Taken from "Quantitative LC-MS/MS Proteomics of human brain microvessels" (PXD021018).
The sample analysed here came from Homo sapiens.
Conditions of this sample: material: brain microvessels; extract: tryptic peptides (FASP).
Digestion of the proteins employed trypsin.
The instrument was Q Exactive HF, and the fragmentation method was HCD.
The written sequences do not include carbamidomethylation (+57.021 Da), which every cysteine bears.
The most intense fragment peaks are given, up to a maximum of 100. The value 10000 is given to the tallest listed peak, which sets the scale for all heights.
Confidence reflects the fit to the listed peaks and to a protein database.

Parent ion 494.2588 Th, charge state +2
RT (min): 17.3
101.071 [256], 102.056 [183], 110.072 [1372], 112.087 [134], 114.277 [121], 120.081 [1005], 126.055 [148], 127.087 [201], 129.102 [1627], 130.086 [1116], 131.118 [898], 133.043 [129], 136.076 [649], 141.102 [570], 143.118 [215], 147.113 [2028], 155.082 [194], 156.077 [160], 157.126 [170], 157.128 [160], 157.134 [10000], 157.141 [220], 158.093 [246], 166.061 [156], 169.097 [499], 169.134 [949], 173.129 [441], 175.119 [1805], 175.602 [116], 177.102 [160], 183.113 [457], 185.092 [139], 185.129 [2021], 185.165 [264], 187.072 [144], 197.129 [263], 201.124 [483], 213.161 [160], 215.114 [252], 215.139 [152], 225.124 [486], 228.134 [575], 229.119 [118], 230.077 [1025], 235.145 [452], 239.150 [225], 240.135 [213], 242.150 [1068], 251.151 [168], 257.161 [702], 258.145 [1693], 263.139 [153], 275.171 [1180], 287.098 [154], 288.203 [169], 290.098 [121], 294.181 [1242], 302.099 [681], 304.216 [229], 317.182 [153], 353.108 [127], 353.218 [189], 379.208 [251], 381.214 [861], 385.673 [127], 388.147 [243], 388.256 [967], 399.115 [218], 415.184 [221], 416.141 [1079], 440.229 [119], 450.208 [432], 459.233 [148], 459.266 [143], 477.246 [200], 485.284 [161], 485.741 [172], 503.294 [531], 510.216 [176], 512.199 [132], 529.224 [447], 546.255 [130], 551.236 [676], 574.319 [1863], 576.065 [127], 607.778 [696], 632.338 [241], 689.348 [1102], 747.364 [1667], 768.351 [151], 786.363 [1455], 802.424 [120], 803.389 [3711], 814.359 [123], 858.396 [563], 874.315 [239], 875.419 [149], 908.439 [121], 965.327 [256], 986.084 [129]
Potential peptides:
  ALNDGELQK, probability 99%
Calculated mass: 986.5033 Da; Mass error: -0.2 ppm; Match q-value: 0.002; Stretches of unproven order: A1-L2, G5-E6
Peak identities:
immonium Q	101.071
immonium E	102.056
y1-H2O	129.102
y1-NH3	130.086
y1	147.113
a2	157.134
b2	185.129
int(GE)	187.072
int(LN)	228.134
int(ND)	230.077
int(LQ)	242.150
y2-H2O	257.161
y2-NH3	258.145
y2	275.171
int(NDG)	287.098
int(DGE)	302.099
y3	388.256
int(DGEL)	415.184
int(NDGE)	416.141
parent-NH3^2	485.741
y5	574.319
y6	689.348
y7-NH3	786.363
y7	803.389